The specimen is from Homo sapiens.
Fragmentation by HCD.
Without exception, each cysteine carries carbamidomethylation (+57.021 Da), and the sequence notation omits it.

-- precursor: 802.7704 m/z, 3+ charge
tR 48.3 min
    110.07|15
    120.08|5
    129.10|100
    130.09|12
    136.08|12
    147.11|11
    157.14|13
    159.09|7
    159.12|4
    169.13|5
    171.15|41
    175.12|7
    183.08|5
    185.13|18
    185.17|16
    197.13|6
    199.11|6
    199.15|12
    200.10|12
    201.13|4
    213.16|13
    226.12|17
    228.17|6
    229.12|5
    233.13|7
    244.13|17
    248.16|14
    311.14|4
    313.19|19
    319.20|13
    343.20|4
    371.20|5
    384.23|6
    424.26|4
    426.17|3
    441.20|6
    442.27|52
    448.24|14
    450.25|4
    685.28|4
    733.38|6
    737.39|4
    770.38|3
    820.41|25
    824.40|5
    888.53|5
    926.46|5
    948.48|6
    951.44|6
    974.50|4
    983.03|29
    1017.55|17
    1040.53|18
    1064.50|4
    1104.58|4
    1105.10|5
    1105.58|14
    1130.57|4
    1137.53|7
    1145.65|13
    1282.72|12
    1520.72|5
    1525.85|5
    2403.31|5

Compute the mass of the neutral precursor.
Evaluating 3 × (m/z − 1.00728) gives 2405.289 Da.

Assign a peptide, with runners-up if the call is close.
VVKDPVEDELHKEVEVIEATK
Certainty: 0.99

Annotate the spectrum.
immonium H = 110.07, y1-18 = 129.10, y1-17 = 130.09, y1 = 147.11, a2 = 171.15, b2 = 199.15, y2 = 248.16, y3 = 319.20, int(VKD) = 343.20, b7^2 = 384.23, b4-18 = 424.26, int(DPVE) = 441.20, b4 = 442.27, y4 = 448.24, y17-17^2 = 974.50, y17^2 = 983.03, y9 = 1017.55, y18^2 = 1040.53, y19^2 = 1104.58, y10 = 1145.65, y11 = 1282.72